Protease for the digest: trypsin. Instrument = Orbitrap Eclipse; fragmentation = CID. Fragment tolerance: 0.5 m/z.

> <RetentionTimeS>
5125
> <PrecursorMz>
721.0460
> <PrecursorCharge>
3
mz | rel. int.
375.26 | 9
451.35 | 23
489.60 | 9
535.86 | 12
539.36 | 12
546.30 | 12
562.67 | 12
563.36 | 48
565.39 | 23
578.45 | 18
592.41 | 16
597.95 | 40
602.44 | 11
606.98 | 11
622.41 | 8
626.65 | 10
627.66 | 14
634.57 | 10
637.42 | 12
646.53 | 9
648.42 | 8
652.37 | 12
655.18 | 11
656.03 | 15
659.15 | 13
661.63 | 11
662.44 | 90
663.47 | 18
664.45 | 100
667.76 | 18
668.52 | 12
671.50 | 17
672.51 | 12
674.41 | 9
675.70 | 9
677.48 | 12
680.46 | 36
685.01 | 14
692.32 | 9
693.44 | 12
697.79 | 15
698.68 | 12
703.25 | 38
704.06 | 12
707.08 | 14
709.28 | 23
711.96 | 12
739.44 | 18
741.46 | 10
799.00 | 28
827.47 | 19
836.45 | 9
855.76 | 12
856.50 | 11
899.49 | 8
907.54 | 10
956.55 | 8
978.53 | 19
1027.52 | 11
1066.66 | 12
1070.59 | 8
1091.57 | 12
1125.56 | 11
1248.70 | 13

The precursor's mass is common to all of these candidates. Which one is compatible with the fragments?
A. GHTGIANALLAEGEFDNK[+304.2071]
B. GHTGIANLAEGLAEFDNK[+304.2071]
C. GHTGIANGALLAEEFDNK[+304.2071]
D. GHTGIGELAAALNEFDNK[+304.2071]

Candidate D, GHTGIGELAAALNEFDNK[+304.2071].

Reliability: almost certain, 99%
Annotation: {"451.35": "y1", "535.86": "y6^2", "546.30": "b12^2", "565.39": "y2", "592.41": "y7^2", "652.37": "b7", "662.44": "y3-H2O", "680.46": "y3", "741.46": "b15^2", "799.00": "b16^2", "827.47": "y4", "836.45": "b9", "907.54": "b10", "956.55": "y5", "978.53": "b11", "1070.59": "y6", "1091.57": "b12"}